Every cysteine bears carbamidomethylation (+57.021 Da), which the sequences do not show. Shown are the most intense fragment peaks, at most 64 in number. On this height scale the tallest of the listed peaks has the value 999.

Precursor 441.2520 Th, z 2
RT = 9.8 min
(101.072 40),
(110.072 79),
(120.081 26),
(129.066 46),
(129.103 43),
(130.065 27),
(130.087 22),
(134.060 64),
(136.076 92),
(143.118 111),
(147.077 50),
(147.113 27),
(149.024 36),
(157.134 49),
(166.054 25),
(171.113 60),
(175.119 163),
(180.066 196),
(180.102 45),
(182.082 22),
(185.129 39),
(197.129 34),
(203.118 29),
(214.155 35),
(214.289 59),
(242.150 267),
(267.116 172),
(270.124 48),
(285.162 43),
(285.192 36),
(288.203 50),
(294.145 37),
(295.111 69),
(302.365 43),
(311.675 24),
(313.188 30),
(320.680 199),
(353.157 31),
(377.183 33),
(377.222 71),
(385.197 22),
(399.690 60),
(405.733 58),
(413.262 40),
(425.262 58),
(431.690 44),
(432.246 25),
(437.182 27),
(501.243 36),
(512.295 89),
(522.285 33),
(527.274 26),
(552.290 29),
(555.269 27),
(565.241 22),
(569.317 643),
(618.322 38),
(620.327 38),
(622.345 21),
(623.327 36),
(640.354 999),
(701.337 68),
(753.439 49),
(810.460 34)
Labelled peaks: y1+ 175.119, y2+ 288.203, y3+ 425.262, y4+ 512.295, y5+ 569.317, y5++ 285.162, y6+ 640.354, y6++ 320.680, y7+ 753.439, y7++ 377.222, y8+ 810.460, y8++ 405.733, b2+ 129.066, b3+ 242.150, b4+ 313.188, y5-NH3+ 552.290, y6-H2O+ 622.345, y6-NH3+ 623.327, y6-H2O++ 311.675, a2+ 101.072, a3+ 214.155, a4+ 285.192, p-H2O++ 432.246, int. GI-CO 143.118, int. IA-CO 157.134, int. GI 171.113, int. IA 185.129, int. AGSH 353.157, H immonium 110.072
Suggested sequence: AGIAGSHIR - near certain, 99%
Modified residues: none | Formula: C37H64N14O11 | Calculated mass: 880.4879 Da | Backbone bonds with an ion: 8 of 8 | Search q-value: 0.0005 | Source protein: Cell division protein FtsA (ftsA, A0AAN5P865) | Protein positions: 81-89 | Peptide ends: one end was not made by the enzyme | Stretches of unproven order: none

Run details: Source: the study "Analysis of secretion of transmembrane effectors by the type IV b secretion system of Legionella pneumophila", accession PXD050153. Material from Legionella pneumophila was analysed. Digestion of the proteins employed trypsin. Fragmentation: HCD; instrument: Q Exactive.